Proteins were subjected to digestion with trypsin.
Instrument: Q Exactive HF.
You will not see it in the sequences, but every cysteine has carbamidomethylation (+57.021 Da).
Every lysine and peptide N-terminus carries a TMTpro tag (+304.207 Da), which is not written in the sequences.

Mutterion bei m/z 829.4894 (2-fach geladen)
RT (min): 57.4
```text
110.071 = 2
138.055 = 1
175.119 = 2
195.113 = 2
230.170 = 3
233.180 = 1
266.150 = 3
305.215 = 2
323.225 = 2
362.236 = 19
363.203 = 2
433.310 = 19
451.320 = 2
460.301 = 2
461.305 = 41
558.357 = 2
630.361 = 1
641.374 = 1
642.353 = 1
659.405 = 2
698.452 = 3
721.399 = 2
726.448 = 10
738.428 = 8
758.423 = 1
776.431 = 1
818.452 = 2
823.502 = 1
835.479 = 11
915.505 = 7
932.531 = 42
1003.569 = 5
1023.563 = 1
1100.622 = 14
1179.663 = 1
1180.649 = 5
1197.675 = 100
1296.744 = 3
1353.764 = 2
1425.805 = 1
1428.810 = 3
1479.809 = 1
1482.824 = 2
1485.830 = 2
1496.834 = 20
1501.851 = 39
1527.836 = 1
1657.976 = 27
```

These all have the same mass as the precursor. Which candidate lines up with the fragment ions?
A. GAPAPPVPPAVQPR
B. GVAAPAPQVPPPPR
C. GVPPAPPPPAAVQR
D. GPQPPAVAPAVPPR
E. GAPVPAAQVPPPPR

C, which is GVPPAPPPPAAVQR.

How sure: 0.99
Ion assignments:
y1: 175.119
internal PP: 195.113
internal PPA: 266.150
cleaved tag: 305.215
b1: 362.236
internal PPAP: 363.203
a2: 433.310
b2: 461.305
b3: 558.357
y6: 641.374
a5: 698.452
y7-NH3: 721.399
b5: 726.448
y7: 738.428
y8-NH3: 818.452
b6: 823.502
y8: 835.479
y9-NH3: 915.505
y9: 932.531
y10: 1003.569
y11: 1100.622
y12-NH3: 1180.649
y12: 1197.675
y13: 1296.744
prec: 1657.976